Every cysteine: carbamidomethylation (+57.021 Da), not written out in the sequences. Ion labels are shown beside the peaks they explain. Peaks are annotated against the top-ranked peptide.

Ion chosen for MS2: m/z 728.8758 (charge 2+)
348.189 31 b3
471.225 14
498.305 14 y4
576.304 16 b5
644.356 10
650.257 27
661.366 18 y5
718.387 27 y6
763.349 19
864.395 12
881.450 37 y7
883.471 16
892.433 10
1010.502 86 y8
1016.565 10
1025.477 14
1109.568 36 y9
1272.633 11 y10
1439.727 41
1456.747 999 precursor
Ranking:
  AIYVEYGYHITK | 99%
Modified residues: none
Monoisotopic mass: 1455.7398 Da
Precursor error: -1.9 ppm
Intensity explained: 88%
Cleavages seen: 7 of 11
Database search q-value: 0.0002
Neutral mass: 1455.737 Da
Residues the ladder does not order: A1-I2, H9-K12

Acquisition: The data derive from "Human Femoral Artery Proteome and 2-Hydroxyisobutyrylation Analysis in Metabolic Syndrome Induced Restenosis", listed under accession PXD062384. Organism of origin: Homo sapiens. Digestion enzyme: trypsin. The mass spectrometer used for acquisition was timsTOF Pro. Fragments with a clear isotope pattern were recalculated as singly charged ions.